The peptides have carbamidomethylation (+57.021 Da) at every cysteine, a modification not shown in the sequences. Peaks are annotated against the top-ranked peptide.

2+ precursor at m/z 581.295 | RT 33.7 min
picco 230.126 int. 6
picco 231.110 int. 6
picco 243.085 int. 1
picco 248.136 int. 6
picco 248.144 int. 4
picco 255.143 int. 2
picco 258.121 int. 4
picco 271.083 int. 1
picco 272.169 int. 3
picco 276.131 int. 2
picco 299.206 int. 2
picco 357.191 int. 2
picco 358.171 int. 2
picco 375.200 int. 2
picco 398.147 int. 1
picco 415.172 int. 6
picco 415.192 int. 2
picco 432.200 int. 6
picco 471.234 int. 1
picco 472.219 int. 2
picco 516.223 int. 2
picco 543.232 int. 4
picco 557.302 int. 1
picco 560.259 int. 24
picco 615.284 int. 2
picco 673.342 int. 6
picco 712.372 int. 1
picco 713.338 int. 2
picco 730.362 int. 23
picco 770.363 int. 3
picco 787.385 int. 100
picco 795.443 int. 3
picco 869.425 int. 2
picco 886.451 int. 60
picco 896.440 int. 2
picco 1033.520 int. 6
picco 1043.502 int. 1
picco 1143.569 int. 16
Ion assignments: 272.169: y2, 432.200: y3, 560.259: y4, 673.342: y5, 730.362: y6, 787.385: y7, 886.451: y8, 1033.520: y9, 276.131: b2, 375.200: b3, 255.143: y2-17, 415.172: y3-17, 543.232: y4-17, 713.338: y6-17, 770.363: y7-17, 869.425: y8-17, 258.121: b2-18, 357.191: b3-18, 358.171: b3-17, 415.192: b4-17, 471.234: b5-18, 472.219: b5-17, 712.372: b7-18, 248.136: a2
Top candidate: QFVGGIQCPR [0.99]
Elemental formula: C50H80N16O14S
Matched intensity: 85%
Cleavages seen: 8 of 9
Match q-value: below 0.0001
From protein: Coagulation factor VIIi (f7i, A0A6P6NS66)
Location: 187-196

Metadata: Proteins were subjected to digestion with trypsin. For these measurements the instrument was timsTOF Pro.